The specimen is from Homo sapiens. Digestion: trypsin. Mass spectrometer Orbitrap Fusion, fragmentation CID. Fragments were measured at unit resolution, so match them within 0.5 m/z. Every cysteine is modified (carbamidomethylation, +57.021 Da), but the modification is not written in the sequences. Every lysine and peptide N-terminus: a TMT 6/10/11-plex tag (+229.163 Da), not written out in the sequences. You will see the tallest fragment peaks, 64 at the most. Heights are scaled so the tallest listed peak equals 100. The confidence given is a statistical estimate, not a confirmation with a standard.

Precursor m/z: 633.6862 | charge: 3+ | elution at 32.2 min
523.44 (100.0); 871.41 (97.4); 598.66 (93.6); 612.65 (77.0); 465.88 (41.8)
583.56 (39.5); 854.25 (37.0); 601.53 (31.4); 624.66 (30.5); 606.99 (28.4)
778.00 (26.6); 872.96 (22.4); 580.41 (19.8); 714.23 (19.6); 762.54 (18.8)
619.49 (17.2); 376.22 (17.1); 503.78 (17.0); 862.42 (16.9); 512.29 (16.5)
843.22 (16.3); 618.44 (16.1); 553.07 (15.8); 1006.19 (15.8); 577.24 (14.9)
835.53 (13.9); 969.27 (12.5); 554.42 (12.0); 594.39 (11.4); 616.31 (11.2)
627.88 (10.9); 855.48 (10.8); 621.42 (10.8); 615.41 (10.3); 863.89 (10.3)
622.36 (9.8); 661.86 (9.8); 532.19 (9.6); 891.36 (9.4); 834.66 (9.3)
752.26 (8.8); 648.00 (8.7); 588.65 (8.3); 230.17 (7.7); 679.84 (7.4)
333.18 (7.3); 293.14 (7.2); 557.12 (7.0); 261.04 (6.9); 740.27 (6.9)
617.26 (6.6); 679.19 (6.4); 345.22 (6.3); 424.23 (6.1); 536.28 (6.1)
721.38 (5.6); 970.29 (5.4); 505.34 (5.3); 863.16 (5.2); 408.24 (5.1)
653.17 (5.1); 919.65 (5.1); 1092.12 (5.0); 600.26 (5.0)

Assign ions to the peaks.
- 376.22: y1 +K
- 577.24: y3 +SN
- 740.27: y4 +Y
- 854.25: y5 +N
- 969.27: y6 +D
- 721.38: y8++ +KD
- 778.00: y9++ +I
- 345.22: b1 +D
- 408.24: b3++ +IK
- 465.88: b4++ +D
- 523.44: b5++ +D
- 580.41: b6++ +N
- 661.86: b7++ +Y
- 762.54: b9++ +SN
- 627.88: p-H2O+++
- 970.29: y6 M+1

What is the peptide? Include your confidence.
DIKDDNYSNK
Chance of being right: 99%

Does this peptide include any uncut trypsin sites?
Count: 1. Location: after K3.

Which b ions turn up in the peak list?
b1, b3, b4, b5, b6, b7 and b9.